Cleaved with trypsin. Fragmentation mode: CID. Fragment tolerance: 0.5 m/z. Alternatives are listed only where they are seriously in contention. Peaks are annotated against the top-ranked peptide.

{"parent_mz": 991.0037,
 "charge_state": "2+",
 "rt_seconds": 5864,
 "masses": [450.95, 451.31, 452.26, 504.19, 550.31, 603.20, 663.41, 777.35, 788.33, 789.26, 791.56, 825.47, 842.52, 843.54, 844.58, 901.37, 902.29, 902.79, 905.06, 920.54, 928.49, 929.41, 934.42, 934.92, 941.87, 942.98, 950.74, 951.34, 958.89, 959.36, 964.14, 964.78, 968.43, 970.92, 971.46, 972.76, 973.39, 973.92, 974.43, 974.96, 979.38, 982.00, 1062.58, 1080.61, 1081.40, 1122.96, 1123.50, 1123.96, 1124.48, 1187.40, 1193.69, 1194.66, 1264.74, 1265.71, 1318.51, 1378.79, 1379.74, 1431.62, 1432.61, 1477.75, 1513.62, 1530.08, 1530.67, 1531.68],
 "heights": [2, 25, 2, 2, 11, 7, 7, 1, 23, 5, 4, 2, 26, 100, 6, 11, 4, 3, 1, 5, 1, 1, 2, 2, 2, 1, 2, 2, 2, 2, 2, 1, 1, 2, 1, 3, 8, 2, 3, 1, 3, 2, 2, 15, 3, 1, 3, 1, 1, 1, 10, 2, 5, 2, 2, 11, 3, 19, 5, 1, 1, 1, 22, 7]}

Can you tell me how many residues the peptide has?
14 residues.

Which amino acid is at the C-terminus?
Lysine [K].

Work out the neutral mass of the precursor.
Take the m/z, subtract 1.00728, multiply what remains by 2, and you get 1979.993 Da.

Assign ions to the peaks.
y1+ = 451.31, b7+ = 788.33, b13+ = 1530.67, b12+ = 1431.62, y6+ = 1080.61, y9+ = 1378.79, b8+ = 901.37, y2+ = 550.31, y7+ = 1193.69, b5+ = 603.20, b13+ isotope = 1531.68, y3+ = 663.41, y5+ = 920.54, b7+ isotope = 789.26, b12+ isotope = 1432.61, y8+ = 1264.74, y4+ = 791.56, b8+ isotope = 902.29, y9+ isotope = 1379.74, y13++ = 934.42, b4+ = 504.19, y6-H2O+ = 1062.58, y7+ isotope = 1194.66, y1+ isotope = 452.26, parent-H2O++ = 982.00, y8+ isotope = 1265.71, b11+ = 1318.51

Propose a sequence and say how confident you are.
(+42.01)-AM(+15.99)DQVNALC(+57.02)EQLVK(+304.21)
Est. probability: 99%

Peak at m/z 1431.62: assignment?
The ion observed at m/z 1431.62 is b12+. It represents the first 12 residues (AMDQVNALCEQL), charge 1+.